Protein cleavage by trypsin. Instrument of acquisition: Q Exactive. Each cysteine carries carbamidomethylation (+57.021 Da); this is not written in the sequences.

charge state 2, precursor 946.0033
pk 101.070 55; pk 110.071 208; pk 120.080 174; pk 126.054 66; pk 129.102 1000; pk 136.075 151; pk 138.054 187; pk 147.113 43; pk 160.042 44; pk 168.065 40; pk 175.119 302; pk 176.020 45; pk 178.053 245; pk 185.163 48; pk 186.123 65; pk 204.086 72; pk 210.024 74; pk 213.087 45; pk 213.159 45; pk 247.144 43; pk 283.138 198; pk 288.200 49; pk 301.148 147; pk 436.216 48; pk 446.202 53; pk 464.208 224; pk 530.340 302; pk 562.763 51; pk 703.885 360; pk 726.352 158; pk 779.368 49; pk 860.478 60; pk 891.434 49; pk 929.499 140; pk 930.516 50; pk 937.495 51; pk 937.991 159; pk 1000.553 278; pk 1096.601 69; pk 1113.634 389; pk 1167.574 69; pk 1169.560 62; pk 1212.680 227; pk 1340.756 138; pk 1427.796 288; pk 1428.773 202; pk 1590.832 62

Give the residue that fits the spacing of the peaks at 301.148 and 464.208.
The match is tyrosine (Y): gap 163.060, residue mass 163.063.

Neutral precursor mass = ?
The neutral mass is 1889.992 Da, from (m/z − 1.00728) × 2.

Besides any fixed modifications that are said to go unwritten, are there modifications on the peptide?
None to report.

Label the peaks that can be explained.
175.12 → y1 +R
288.20 → y2 +L
530.34 → y4 +NK
929.50 → y8
1000.55 → y9 +A
1113.63 → y10 +L
1212.68 → y11 +V
1340.76 → y12 +Q
1427.80 → y13 +S
1590.83 → y14 +Y
301.15 → b3 +DGK
464.21 → b4 +Y
891.43 → b8
1096.60 → y10-17
283.14 → b3-18
446.20 → b4-18
436.22 → a4
937.50 → parent-17^2
185.16 → int VL-28
186.12 → int GK
213.16 → int VL
101.07 → imm. Q
136.08 → imm. Y

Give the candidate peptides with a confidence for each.
DGKYSQVLANGLDNKLR, probability 99%

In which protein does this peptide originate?
Small ribosomal subunit protein uS13 (Rps18, P62270), residues 92 to 108; number of other genes with the same peptide: 1.

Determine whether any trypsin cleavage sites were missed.
Number missed: 2, directly after K3 and K15.

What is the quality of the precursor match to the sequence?
The deviation from the calculated m/z of 946.0052 is -2.0 ppm.